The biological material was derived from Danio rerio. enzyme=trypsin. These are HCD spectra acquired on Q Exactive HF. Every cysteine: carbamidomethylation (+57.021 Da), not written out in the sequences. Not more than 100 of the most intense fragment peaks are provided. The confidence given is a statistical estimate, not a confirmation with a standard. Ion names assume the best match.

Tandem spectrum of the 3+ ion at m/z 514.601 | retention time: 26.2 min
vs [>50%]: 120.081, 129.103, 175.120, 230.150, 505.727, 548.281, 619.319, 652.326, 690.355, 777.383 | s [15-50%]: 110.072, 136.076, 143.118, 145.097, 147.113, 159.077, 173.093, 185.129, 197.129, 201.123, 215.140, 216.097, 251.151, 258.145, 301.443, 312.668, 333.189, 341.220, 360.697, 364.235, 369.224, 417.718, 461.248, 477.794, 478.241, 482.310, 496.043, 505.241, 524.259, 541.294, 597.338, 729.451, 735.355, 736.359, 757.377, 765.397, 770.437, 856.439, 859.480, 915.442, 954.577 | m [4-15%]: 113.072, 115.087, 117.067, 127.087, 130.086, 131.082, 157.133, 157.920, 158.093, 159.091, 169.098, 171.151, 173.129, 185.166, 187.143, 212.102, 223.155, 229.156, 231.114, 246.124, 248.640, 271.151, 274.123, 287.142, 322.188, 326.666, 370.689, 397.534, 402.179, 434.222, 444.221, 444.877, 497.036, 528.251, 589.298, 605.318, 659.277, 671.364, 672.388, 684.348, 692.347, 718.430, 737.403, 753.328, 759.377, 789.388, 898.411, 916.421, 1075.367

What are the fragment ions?
110.072: Imm-H
158.093: y1-NH3
175.120: y1
223.155: a2
251.151: b2
326.666: b5^2
333.189: y3
364.235: b3
402.179: internal LCQ
417.718: b7-H2O^2
444.221: y4-NH3
461.248: y4
548.281: y5
619.319: y6
652.326: b5
684.348: b13^2
690.355: y7
759.377: y8-H2O
777.383: y8

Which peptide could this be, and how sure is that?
{"LHLCQISAASQGTR": "99%"}

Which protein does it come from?
NADH dehydrogenase [ubiquinone] 1 alpha subcomplex subunit 2 (ndufa2, Q4VBI5), residues 23 to 36.

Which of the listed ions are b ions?
b2, b3, b5 and b13.

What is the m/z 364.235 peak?
At m/z 364.235 the ion is b3, which denotes the first 3 residues (LHL), charge 1+.